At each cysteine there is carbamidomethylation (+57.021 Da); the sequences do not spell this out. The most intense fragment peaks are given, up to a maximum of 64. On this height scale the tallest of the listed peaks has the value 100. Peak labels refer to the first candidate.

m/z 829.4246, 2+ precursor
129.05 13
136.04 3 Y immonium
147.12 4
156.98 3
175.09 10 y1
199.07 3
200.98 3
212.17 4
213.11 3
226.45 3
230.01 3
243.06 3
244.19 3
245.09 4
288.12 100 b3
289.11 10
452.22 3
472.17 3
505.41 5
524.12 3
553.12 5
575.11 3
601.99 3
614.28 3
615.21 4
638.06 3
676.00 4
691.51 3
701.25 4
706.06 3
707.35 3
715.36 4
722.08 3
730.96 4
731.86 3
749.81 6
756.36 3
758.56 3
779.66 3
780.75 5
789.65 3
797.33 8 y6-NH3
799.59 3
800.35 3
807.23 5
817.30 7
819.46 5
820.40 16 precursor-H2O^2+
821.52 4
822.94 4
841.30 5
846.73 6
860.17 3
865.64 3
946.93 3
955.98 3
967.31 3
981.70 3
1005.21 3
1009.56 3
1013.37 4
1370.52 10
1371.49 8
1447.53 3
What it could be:
- EGTKADLEVLTYYR (0.40)
- ATGAGGGVGGRPGPYDIR (0.25)

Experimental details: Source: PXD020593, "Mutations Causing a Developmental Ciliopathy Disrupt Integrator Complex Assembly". Species listed for the study: Drosophila melanogaster and Homo sapiens. Sample conditions: strain: S2. The digest was prepared with trypsin. Mass spectrometer used: Orbitrap Fusion. Expect fragment mass errors of up to 0.5 m/z.